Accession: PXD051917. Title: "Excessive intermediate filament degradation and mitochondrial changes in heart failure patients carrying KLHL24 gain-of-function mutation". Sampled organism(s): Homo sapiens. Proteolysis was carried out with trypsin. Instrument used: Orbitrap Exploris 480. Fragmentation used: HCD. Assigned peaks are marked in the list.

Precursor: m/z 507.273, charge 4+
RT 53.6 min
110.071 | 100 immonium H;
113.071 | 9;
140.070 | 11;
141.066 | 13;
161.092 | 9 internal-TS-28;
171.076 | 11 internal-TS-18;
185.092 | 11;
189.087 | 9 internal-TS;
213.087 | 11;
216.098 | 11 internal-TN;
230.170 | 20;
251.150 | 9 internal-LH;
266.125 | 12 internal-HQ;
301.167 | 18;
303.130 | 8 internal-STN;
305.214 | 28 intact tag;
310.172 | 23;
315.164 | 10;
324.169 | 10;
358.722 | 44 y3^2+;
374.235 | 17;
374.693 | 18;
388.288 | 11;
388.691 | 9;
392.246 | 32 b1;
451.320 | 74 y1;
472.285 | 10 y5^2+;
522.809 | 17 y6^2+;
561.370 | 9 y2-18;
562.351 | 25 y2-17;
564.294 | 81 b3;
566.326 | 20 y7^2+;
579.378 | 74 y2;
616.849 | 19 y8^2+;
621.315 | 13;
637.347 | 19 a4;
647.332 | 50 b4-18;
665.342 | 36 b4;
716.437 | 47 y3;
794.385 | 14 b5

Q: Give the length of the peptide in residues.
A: Peptide length = 13 residues.

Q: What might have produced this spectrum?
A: [+304.2071]-SDGTETSTNLHQK[+304.2071]
Confidence in the match: almost certain

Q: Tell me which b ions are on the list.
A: b1, b3, b4 and b5.

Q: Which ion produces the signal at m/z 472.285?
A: The ion y5^2+ gives the peak at m/z 472.285; it corresponds to the last 5 residues (NLHQK), charge 2+.